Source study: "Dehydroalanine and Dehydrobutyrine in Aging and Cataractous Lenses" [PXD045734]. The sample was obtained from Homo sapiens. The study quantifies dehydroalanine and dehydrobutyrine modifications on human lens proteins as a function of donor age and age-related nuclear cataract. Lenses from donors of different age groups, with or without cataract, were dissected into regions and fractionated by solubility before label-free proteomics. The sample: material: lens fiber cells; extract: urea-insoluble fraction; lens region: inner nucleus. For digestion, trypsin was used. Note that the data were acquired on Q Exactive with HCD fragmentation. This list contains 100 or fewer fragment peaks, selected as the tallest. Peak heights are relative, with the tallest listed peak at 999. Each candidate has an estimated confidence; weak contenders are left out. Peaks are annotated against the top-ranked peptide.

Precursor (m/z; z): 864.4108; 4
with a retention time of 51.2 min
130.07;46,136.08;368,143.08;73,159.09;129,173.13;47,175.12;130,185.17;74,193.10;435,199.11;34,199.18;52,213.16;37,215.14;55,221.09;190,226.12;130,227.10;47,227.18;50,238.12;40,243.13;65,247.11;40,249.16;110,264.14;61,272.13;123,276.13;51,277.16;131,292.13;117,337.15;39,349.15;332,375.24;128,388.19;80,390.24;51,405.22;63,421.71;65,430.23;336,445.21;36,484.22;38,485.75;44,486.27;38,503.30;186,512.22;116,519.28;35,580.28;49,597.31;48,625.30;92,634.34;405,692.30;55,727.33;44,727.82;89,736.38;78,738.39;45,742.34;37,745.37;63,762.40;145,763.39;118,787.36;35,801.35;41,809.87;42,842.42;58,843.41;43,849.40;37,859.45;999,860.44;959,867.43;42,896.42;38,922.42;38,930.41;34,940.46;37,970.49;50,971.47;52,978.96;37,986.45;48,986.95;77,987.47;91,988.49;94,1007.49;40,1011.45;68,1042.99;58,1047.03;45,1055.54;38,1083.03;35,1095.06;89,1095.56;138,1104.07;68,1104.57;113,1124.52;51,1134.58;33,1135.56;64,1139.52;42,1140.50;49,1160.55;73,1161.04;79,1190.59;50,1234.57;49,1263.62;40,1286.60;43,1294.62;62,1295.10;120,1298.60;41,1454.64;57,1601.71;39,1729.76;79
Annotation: y1+ +R at 175.12 | y3+ +SL at 375.24 | y4+ +Q at 503.30 | y5+ +M at 634.34 | y6+ +Q at 762.40 | y7+ +P at 859.45 | y7++ at 430.23 | y8+ +Q(deam) at 988.49 | y9+ +F at 1135.56 | y11+ +GA at 1263.62 | b2+ +GY at 221.09 | b3+ +Q at 349.15 | b4+ +Y at 512.22 | b5+ +L at 625.30 | b6+ +L at 738.39 | b7+ +E at 867.43 | b21++ at 1298.60 | y4-NH3+ at 486.27 | y6-NH3+ at 745.37 | y7-NH3+ at 842.42 | y7-NH3++ at 421.71 | y8-H2O+ at 970.49 | y8-NH3+ at 971.47 | y8-H2O++ at 485.75 | a2+ at 193.10 | a4+ at 484.22 | a5+ at 597.31 | int EP-CO at 199.11 | int LL-CO at 199.18 | int LE-CO at 215.14 | int PQ at 226.12 | int EP at 227.10 | int LL at 227.18 | int LE at 243.13 | int YL-CO at 249.16 | int YQ-CO at 264.14 | int GAF at 276.13 | int YL at 277.16 | int YQ at 292.13 | int YLL at 390.24 | int QYL at 405.22 | int AFQ(deam)P at 445.21 | int YLLE at 519.28 | imm. Y at 136.08 | imm. W at 159.09
Match: GYQYLLEPGDFRHWNEWGAFQ(deam)PQMQSLR - strong, 90%
Mass error: +4.4 ppm; Intensity explained: 59%; Bonds covered: 15 of 27; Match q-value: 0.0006; Observed mass: 3453.614 Da